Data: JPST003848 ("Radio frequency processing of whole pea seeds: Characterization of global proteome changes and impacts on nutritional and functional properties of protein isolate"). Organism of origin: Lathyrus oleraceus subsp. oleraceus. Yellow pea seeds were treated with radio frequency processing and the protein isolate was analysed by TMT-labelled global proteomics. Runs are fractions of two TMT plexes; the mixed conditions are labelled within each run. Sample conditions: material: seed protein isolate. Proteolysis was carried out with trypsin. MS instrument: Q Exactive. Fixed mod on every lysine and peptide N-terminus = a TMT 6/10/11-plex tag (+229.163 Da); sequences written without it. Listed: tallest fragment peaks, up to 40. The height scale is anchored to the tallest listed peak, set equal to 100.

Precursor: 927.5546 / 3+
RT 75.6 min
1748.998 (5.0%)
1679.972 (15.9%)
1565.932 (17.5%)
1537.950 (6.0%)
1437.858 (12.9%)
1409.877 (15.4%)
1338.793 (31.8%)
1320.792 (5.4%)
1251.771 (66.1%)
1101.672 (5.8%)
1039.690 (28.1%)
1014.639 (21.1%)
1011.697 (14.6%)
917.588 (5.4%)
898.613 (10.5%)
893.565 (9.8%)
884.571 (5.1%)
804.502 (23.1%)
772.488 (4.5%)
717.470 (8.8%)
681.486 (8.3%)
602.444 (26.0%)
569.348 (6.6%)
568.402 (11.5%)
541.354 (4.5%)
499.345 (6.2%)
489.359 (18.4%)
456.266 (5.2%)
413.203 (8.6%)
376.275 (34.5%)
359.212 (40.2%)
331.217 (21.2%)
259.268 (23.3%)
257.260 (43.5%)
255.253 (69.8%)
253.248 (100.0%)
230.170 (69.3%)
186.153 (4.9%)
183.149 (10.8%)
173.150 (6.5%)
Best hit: EPIKLPDSVQNSPISDLLK
Estimated probability: 99%
PTMs: only the fixed ones; Calculated mass: 2779.6304 Da; Intensity explained: 65%; Backbone bonds with an ion: 16 of 18
Interpreted peaks: whole tag 230.17, a(1) 331.22, b(1) 359.21, y(1) 376.28, internal-LPDS 413.20, b(2) 456.27, y(2) 489.36, a(3) 541.35, internal-PIK 568.40, b(3) 569.35, y(3) 602.44, internal-PIKL 681.49, y(4) 717.47, y(5) 804.50, internal-PIKLPD 893.57, y(6) 917.59, a(5) 1011.70, y(7) 1014.64, b(5) 1039.69, y(8) 1101.67, b(7) 1251.77, b(8)-H2O 1320.79, b(8) 1338.79, a(9) 1409.88, b(9) 1437.86, b(10) 1565.93, b(11) 1679.97, b(12)-H2O 1749.00